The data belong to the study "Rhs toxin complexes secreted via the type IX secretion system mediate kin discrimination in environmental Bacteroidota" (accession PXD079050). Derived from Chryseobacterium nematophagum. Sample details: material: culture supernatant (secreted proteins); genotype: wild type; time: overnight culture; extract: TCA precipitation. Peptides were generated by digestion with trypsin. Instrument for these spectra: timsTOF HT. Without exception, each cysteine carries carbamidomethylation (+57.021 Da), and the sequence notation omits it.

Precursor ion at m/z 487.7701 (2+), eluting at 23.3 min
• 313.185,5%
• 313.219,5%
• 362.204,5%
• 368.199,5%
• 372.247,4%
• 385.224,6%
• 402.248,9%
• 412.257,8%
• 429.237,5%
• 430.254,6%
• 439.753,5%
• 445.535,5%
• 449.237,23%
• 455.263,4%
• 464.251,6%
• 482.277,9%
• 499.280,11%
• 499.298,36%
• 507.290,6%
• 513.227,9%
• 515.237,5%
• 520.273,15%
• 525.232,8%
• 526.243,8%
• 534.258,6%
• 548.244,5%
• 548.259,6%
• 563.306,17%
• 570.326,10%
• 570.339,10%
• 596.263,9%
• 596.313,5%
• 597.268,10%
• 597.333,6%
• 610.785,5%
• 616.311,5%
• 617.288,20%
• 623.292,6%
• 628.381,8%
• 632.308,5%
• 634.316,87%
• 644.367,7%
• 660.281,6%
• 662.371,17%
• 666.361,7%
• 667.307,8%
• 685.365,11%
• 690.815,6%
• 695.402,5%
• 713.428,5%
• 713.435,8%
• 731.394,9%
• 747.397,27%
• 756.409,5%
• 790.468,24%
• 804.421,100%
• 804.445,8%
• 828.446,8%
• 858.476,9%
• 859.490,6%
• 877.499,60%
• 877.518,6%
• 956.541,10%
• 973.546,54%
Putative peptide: GLGLNASAGSK [99%]
Mods: none; Explained intensity: 36%; Bond coverage: 6 of 10; Protein match: T9SS C-terminal target domain-containing protein (D1632_13320, A0A3M7L755); Residues: 745-755; Species: Chryseobacterium nematophagum; Neutral mass: 973.526 Da; Order taken from the database: G1-L2, A8-K11
Annotation: y4 (362.204); y5 (449.237); b5 (455.263); y6 (520.273); b7-NH3 (596.313); y7-H2O (616.311); y7-NH3 (617.288); y7 (634.316); b8-H2O (666.361); y8 (747.397); y9 (804.421)